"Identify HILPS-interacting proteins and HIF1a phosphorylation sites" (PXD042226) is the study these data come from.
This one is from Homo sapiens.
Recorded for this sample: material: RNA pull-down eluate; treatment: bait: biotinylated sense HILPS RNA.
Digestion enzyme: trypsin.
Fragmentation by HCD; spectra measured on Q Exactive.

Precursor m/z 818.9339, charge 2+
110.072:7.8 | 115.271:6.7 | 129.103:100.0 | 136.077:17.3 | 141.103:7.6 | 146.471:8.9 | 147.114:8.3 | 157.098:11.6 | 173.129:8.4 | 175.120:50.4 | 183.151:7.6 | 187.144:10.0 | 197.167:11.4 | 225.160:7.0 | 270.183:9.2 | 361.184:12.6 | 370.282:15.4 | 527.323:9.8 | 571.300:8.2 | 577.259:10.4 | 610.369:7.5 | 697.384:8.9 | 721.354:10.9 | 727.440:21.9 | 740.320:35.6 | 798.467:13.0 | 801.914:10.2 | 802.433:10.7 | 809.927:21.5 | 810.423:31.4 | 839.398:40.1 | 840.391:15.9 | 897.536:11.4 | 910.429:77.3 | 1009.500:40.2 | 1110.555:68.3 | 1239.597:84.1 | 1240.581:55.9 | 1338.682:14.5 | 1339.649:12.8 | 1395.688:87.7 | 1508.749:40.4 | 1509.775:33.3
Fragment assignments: 129.103 is internal GV-28, 136.077 is Y immonium, 157.098 is internal GV, 175.120 is y1, 225.160 is b2-17, 270.183 is internal LGV, 361.184 is y3, 527.323 is b5, 577.259 is y5, 727.440 is b7, 740.320 is y6, 798.467 is b8, 809.927 is precursor-18(2+), 810.423 is precursor-17(2+), 839.398 is y7, 897.536 is b9, 910.429 is y8, 1009.500 is y9, 1110.555 is y10, 1239.597 is y11, 1395.688 is y13, 1508.749 is y14
Rank 1: KLGVQ[Deamidated]TVAVYSEADR, probability 0.99
Molecular formula: C71H117N19O25
Calculated monoisotopic mass: 1635.8468 Da
Mass error: +3.9 ppm
Cleavages seen: 11 of 14
Species: Homo sapiens
Order not shown by the fragments: G3-V4, S11-E12, A13-D14